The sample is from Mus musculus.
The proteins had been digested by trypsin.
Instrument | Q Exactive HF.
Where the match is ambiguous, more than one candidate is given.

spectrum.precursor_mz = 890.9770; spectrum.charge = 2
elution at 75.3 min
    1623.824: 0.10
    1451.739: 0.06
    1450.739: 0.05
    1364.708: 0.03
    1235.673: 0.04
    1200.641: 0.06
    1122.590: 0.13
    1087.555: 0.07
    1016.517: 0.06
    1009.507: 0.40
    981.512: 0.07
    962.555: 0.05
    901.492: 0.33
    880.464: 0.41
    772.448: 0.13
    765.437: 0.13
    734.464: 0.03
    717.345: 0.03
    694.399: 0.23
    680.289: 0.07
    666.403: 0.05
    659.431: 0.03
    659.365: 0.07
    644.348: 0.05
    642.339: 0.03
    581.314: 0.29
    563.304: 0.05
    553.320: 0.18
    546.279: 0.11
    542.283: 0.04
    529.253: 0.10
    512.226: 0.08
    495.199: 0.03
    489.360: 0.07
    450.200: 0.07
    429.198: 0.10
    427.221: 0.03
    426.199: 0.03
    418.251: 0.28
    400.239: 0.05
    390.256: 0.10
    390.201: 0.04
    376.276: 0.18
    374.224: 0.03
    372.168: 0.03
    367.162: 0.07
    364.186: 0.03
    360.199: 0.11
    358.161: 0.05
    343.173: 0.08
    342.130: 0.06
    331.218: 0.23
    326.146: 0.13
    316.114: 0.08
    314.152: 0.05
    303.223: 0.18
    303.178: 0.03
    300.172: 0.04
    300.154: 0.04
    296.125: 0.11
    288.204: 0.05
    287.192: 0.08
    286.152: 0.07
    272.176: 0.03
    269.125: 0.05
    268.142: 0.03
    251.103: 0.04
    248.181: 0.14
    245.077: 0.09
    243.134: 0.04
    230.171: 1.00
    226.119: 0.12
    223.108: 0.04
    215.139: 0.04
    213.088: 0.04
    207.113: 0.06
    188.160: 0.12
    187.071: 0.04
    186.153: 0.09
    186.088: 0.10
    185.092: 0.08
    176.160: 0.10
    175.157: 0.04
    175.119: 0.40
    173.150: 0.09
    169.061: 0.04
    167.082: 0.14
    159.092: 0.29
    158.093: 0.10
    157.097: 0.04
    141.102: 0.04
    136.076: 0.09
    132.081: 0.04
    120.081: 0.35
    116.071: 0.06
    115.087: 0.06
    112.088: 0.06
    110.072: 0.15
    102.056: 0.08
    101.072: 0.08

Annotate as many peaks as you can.
101.072	immonium Q
102.056	immonium E
112.088	immonium R-NH3
136.076	immonium Y
158.093	y1-NH3+
159.092	immonium W
175.119	y1+
186.088	internal GQ
187.071	internal AD
215.139	internal EI-CO
223.108	internal SY-CO
230.171	intact tag
243.134	internal EI
245.077	internal DE
251.103	internal SY
272.176	internal LW-CO
286.152	y2-NH3+
300.154	internal LAD
300.172	internal LW
303.178	y2+
303.223	a1+
316.114	internal ADE
331.218	b1+
343.173	y3-NH3+
358.161	internal DEI
360.199	y3+
364.186	internal SYL
372.168	internal WGQ
390.256	a2+
400.239	b2-H2O+
418.251	b2+
429.198	internal LADE
529.253	y4-NH3+
546.279	y4+
553.320	a3+
563.304	b3-H2O+
581.314	b3+
642.339	y5-NH3+
659.365	y5+
666.403	a4+
694.399	b4+
765.437	b5+
772.448	y6+
880.464	b6+
901.492	y7+
981.512	a7+
1009.507	b7+
1016.517	y8+
1087.555	y9+
1122.590	b8+
1200.641	y10+
1235.673	b9+
1450.739	y12+
1451.739	y12+ 13C

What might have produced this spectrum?
(tmt)-TSYLADEILWGQR
Estimated probability: 0.99